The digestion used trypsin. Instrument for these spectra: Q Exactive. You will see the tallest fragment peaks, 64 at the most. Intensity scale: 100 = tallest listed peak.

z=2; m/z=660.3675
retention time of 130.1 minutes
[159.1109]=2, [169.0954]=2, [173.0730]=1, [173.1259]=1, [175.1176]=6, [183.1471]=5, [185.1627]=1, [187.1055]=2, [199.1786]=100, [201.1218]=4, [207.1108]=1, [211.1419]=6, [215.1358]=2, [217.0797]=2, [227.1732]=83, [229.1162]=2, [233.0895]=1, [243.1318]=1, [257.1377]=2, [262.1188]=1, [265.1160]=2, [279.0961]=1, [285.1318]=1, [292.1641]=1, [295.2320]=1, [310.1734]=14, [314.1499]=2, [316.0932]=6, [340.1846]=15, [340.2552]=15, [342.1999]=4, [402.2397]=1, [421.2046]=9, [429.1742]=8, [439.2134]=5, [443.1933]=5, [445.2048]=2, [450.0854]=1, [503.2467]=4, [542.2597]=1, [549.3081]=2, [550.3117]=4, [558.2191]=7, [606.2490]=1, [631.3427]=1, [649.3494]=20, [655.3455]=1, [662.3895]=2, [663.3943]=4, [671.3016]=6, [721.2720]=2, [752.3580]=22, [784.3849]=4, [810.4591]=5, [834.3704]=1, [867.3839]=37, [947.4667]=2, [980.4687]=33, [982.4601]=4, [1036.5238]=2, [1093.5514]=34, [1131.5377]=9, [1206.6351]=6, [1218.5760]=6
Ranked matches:
- IILLDCPLEYK 99%
Elemental formula: C62H102N12O17S; Mass error: -0.2 ppm; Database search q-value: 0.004; Measured neutral mass: 1318.720 Da
Peak identities: PL-28 internal at 183.1471 | a2 at 199.1786 | LD-28 internal at 201.1218 | PL internal at 211.1419 | LE-28 internal at 215.1358 | b2 at 227.1732 | LD internal at 229.1162 | LE internal at 243.1318 | y2-18 at 292.1641 | y2 at 310.1734 | CPL internal at 314.1499 | DCP internal at 316.0932 | PLE internal at 340.1846 | b3 at 340.2552 | LLD internal at 342.1999 | y3-18 at 421.2046 | LDCP internal at 429.1742 | y3 at 439.2134 | CPLE internal at 443.1933 | LLDC internal at 445.2048 | PLEY internal at 503.2467 | y5-18 at 631.3427 | y5 at 649.3494 | y6 at 752.3580 | y7 at 867.3839 | y8 at 980.4687 | y9 at 1093.5514 | y10 at 1206.6351